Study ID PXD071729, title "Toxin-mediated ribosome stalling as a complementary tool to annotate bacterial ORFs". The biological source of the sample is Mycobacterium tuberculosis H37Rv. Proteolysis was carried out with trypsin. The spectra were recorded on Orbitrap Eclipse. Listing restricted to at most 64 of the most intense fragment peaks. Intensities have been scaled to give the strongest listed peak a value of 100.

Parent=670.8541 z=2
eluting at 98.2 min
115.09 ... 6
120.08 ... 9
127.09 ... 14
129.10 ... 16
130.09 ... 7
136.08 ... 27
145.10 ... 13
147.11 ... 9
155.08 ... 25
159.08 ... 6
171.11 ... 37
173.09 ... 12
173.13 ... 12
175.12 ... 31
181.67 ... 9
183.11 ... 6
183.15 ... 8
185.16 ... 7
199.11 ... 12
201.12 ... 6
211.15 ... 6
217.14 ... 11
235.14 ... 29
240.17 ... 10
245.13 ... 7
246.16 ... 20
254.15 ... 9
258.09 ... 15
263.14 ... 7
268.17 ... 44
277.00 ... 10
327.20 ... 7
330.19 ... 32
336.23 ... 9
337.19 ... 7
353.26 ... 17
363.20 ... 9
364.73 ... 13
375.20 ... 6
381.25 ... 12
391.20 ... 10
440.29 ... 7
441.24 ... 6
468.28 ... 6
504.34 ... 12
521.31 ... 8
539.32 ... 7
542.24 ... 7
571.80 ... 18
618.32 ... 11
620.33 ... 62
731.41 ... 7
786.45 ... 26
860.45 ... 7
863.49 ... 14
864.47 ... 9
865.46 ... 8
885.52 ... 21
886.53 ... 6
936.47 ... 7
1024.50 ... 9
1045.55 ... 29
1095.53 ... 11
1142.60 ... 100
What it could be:
* TPPC[Carbamidomethyl]VNALIEAR	near certain, 99%
Modified residues: carbamidomethylation on C4
Calculated mass: 1339.6918 Da
Precursor mass error: +1.4 ppm
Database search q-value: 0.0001
Protein match: Riboflavin biosynthesis protein RibD (ribD, P9WPH1)
Position in protein: 88-99
Organism: Mycobacterium tuberculosis
Neutral mass: 1339.694 Da
Order not shown by the fragments: N6-I9
Peak annotations: {"a2": 171.11, "y1": 175.12, "b2": 199.11, "y2": 246.16, "int PC[Carbamidomethyl]": 258.09, "a3": 268.17, "y3": 375.20, "int PC[Carbamidomethyl]VNA": 542.24, "y10^2+": 571.80, "y11^2+": 620.33, "y7": 786.45, "y8": 885.52, "y9": 1045.55, "y10": 1142.60}